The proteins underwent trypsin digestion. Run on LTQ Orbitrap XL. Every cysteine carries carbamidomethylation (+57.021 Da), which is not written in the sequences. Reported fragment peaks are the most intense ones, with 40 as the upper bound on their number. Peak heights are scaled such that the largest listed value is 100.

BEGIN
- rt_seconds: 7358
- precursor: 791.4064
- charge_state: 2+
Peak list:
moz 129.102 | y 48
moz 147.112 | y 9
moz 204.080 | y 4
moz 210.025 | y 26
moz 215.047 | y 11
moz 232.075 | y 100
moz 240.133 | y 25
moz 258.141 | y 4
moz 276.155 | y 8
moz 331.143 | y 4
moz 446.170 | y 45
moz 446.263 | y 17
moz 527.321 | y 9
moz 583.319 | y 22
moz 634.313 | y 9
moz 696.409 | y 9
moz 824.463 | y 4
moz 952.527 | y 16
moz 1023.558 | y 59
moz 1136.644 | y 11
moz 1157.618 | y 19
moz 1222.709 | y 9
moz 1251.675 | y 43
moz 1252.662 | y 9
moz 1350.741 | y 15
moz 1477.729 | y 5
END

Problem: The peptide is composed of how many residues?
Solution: The peptide is 14 residues long.

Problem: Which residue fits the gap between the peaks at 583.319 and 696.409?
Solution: The two peaks differ by 113.090; this matches leucine or isoleucine (L/I), residue mass 113.084.

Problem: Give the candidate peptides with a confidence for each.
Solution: ACVDIAQQLHAVEK
Confidence: near certain, 99%

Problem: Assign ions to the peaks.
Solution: b(2)+ 232.075, y(9)+ 1023.558, y(1)-H2O+ 129.102, b(4)+ 446.170, y(11)+ 1251.675, y(5)+ 583.319, y(4)+ 446.263, y(8)+ 952.527, y(12)+ 1350.741, y(10)+ 1136.644, y(1)+ 147.112, y(6)+ 696.409, y(2)+ 276.155, a(2)+ 204.080, y(7)+ 824.463, b(3)+ 331.143, y(2)-H2O+ 258.141

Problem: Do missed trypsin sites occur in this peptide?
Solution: None present.

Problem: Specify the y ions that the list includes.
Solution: y1, y2, y4, y5, y6, y7, y8, y9, y10, y11 and y12.